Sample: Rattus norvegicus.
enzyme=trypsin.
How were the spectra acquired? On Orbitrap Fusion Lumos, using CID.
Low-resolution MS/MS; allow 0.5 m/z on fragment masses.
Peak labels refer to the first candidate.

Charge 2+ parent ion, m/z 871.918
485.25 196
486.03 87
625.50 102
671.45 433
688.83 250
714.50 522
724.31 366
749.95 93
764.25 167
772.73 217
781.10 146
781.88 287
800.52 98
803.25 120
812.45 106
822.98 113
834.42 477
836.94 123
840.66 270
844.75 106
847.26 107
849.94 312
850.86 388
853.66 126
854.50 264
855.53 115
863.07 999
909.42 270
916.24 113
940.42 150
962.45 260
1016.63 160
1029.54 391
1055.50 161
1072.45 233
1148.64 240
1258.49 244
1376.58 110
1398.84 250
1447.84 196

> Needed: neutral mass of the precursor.
Subtract 1.00728 from the m/z and multiply the result by 2: 1741.821 Da.

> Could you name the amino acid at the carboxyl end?
The residue is tyrosine (Y).

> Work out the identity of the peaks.
y6 at 724.31; y8 +QG at 909.42; y9 +Y at 1072.45; y10 +W at 1258.49; b3 +(tmt)-GVV at 485.25; b4 +W at 671.45; b5 +Y at 834.42; b6 +Q at 962.45; b8 +GE at 1148.64; b10 +NN at 1376.58; b11 +A at 1447.84; y9-NH3 at 1055.50; prec-H2O^2+ at 863.07

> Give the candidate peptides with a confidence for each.
  (tmt)-GVVWYQGENNANY (very strong, 99%)

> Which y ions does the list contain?
y6, y8, y9 and y10.